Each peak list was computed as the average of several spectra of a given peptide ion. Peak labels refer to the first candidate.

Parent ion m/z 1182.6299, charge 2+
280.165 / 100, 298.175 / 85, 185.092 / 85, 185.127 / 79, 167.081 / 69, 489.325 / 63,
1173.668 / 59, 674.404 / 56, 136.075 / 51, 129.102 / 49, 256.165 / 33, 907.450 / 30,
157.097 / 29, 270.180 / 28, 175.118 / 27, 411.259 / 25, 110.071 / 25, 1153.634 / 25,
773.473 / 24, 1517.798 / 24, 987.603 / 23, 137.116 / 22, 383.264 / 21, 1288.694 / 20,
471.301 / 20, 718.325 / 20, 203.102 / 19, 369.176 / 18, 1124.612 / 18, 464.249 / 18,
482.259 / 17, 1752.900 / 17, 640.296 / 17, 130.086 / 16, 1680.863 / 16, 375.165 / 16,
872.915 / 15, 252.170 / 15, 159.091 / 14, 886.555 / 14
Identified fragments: 129.10 int(VG-CO), 136.08 imm(Y), 157.10 int(VG), 185.09 b2-H2O, 185.13 y1, 203.10 b2, 270.18 int(LVG), 280.17 int(PSI-H2O), 298.18 int(PSI), 369.18 b4-H2O, 411.26 int(PSII), 482.26 b5-H2O, 489.33 y4, 674.40 y6, 773.47 y7, 886.56 y8, 987.60 y9, 1173.67 y11, 1288.69 y12, 1517.80 y14, 1680.86 y15
Top candidate: TTPSIIAYTQDGETLVGQPAK(+8.01)R(+10.01)
Reliability: secure
Runners-up: none close
PTMs: a heavy SILAC label on K21 and a heavy SILAC label on R22 | Formula: C90[13C]12H168N22[15N]6O35 | Calculated mass: 2363.2452 Da | Bond coverage: 11 of 21 | Protein: Chaperone protein DnaK (dnaK, P0A6Y8)

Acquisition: The analysed material came from Escherichia coli. The fragmentation method was HCD.